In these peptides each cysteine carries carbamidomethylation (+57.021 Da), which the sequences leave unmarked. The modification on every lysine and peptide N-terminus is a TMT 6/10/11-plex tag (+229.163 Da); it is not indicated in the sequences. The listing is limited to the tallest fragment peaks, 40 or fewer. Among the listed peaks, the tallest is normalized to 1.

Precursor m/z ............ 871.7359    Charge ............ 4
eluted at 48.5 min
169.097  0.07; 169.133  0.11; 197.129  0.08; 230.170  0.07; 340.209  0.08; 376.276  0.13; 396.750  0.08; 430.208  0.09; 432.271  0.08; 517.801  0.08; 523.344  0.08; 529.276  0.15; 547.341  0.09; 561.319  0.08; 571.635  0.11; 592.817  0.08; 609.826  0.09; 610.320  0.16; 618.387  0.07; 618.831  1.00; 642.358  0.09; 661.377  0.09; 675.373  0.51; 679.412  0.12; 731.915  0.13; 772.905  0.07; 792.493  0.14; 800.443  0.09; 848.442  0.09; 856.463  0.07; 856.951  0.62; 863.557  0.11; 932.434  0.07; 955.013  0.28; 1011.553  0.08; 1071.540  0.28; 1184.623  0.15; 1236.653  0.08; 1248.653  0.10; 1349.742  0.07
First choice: HIAQLAGNSDLILPVPAFNVIN[+0.9840]GGSHAGNK (high)
Elemental formula: C150[13C]8H253N41[15N]2O45
Precursor error: +3.0 ppm
Bond coverage: 15 of 29
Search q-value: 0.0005
From protein: Gamma-enolase (Eno2, P07323)
Position in protein: 133-162
Neutral mass: 3482.914 Da
Order not fixed by the main ion series: H1-Q4, G7-N8, P14-V15, P16-A17, F18-V20, N22-A27, G28-N29
Annotation:
  376.276 y1
  547.341 y3
  1071.540 y9
  1184.623 y10
  592.817 y10++
  772.905 y13++
  856.951 y15++
  571.635 y15+++
  955.013 y17++
  1011.553 y18++
  679.412 b4
  340.209 b4++
  792.493 b5
  396.750 b5++
  432.271 b6++
  517.801 b8++
  561.319 b9++
  1236.653 b10
  618.831 b10++
  1349.742 b11
  675.373 b11++
  731.915 b12++
  848.442 y15-NH3++
  609.826 b10-H2O++
  610.320 b10-NH3++
  169.097 int. PA
  169.133 int. PV-CO
  197.129 int. PV
  430.208 int. PAFN
  529.276 int. PAFNV
  642.358 int. PAFNVI
  230.170 whole tag

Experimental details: The sample was taken from Rattus norvegicus. Digested with trypsin. Fragmentation was carried out by HCD, with Q Exactive HF as the instrument.